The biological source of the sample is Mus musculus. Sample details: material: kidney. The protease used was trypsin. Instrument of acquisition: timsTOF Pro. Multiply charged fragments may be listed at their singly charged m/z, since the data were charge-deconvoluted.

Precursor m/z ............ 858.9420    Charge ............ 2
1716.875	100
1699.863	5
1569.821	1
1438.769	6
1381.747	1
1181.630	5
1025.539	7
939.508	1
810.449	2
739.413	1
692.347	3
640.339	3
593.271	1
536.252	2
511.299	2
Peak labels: 511.299 = y4, 640.339 = y5 +E, 739.413 = y6 +V, 810.449 = y7 +A, 1025.539 = y9 +SQ, 1181.630 = y11 +GV, 1381.747 = y12 +K(lac), 1438.769 = y13 +G, 1569.821 = y14 +M, 536.252 = b4, 593.271 = b5 +G, 692.347 = b6 +V, 1716.875 = precursor
Assignment: FMGK(lac)GVSQAVEHINK (prob. 90%)
Molecular formula: C75H121N21O23S; Intensity explained: 96%; Cleavages seen: 10 of 14; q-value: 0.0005; Neutral mass: 1715.869 Da